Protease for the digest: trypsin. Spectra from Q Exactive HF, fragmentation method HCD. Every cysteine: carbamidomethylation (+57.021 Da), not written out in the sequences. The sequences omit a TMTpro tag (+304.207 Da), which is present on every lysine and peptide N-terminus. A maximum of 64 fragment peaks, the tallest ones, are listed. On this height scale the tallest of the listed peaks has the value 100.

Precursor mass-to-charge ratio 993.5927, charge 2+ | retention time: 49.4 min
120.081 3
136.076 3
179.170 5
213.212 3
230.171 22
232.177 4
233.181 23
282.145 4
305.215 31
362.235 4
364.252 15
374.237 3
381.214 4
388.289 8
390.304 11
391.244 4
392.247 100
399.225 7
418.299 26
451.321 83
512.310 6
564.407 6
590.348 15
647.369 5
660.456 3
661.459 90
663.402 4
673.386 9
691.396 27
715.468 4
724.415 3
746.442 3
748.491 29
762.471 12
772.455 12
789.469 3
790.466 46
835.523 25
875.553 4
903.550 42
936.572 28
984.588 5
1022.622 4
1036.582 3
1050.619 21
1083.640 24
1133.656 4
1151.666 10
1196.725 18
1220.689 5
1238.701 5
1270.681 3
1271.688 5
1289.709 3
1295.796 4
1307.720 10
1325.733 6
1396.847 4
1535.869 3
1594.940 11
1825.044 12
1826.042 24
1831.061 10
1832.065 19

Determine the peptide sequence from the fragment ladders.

A neutral mass of 1985.171 Da follows from the precursor at m/z 993.5927 with charge 2+.

y ions: C-terminus first, starting mass water plus a proton (19.018):
y1 451.321: +432.303 = K(+304.21)
y2 564.407: +113.086 = L/I
y3 661.459: +97.052 = P
y4 748.491: +87.032 = S
y5 835.523: +87.032 = S
y6 936.572: +101.049 = T
y7 1083.640: +147.068 = F
y8 1196.725: +113.085 = L/I
y9 1295.796: +99.071 = V
y10 1396.847: +101.051 = T
y12 1594.940: +198.093 = tentatively P + T, order unknown
Remainder from the last y ion to MH+: 391.24 = S with the terminal +304.21

Here is the b series, read from the N-terminus and starting from a proton (1.007):
b1 392.247: +391.240 = S with the terminal +304.21
b3 590.348: +198.101 = tentatively P + T, order unknown
b4 691.396: +101.048 = T
b5 790.466: +99.070 = V
b6 903.550: +113.084 = L/I
b7 1050.619: +147.069 = F
b8 1151.666: +101.047 = T
b9 1238.701: +87.035 = S
b10 1325.733: +87.032 = S
b12 1535.869: +210.136 = tentatively L/I + P, order unknown
Going from the last b ion to the whole peptide (MH+ minus water): 432.30 = K(+304.21)

From these steps alone: S<gap 198.101>TVLFTSSPLK. Each L may be isoleucine.

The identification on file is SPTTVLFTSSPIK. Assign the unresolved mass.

Gap 198.101 -> PT (198.100)
Calculated mass 1985.169 Da; observed 1985.171 Da.

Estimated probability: 99%
Fragment ions:
imm(F): 120.08
whole tag: 305.22
a(1): 364.25
b(1): 392.25
int(PTTV): 399.23
y(1): 451.32
int(PTTVL): 512.31
y(2): 564.41
b(3): 590.35
y(3): 661.46
a(4): 663.40
b(4)-H2O: 673.39
b(4): 691.40
y(4): 748.49
a(5): 762.47
b(5)-H2O: 772.46
y(12)-NH3(2+): 789.47
b(5): 790.47
y(5): 835.52
a(6): 875.55
b(6): 903.55
y(6): 936.57
p-H2O(2+): 984.59
a(7): 1022.62
b(7): 1050.62
y(7): 1083.64
b(8)-H2O: 1133.66
b(8): 1151.67
y(8): 1196.73
b(9)-H2O: 1220.69
b(9): 1238.70
y(9): 1295.80
b(10)-H2O: 1307.72
b(10): 1325.73
y(10): 1396.85
b(12): 1535.87
y(12): 1594.94